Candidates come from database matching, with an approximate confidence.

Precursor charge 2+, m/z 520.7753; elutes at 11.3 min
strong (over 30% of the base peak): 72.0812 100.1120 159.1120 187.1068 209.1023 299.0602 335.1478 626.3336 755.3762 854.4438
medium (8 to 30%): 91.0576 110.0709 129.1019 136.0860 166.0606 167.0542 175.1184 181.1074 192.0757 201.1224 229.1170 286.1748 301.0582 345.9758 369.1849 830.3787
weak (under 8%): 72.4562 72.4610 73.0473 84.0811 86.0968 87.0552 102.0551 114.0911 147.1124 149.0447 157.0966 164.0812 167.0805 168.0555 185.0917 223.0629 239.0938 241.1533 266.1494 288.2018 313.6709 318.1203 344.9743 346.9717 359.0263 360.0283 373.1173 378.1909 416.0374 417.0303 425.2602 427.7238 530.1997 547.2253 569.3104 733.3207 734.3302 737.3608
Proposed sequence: SVVEGGSHLR (confidence 99%)
Modifications: none; Molecular formula: C43H73N15O15; Calculated monoisotopic mass: 1039.5411 Da; Precursor error: -4.8 ppm; Matched intensity: 51%; Bond coverage: 7 of 9; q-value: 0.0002; Protein: Organic solvent tolerance-like N-terminal domain-containing protein (NITMOv2_1236, A0A0K2G9X0); Protein's organism: Nitrospira moscoviensis; Neutral mass: 1039.536 Da; Order not fixed by the main ion series: S1-V2, G6-S7
Assignments: [(175.1184, "y1"), (288.2018, "y2"), (425.2602, "y3"), (569.3104, "y5"), (626.3336, "y6"), (313.6709, "y6 2+"), (755.3762, "y7"), (378.1909, "y7 2+"), (854.4438, "y8"), (427.7238, "y8 2+"), (187.1068, "b2"), (286.1748, "b3"), (737.3608, "y7-H2O"), (369.1849, "y7-H2O 2+"), (159.1120, "a2"), (201.1224, "VE-CO internal"), (229.1170, "VE internal"), (72.0812, "Imm-V"), (86.0968, "Imm-L/I"), (102.0551, "Imm-E"), (110.0709, "Imm-H")]

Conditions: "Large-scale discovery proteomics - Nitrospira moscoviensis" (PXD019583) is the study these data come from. The sample was taken from Nitrospira moscoviensis. The proteins underwent trypsin digestion. What were the spectra measured on? Q Exactive.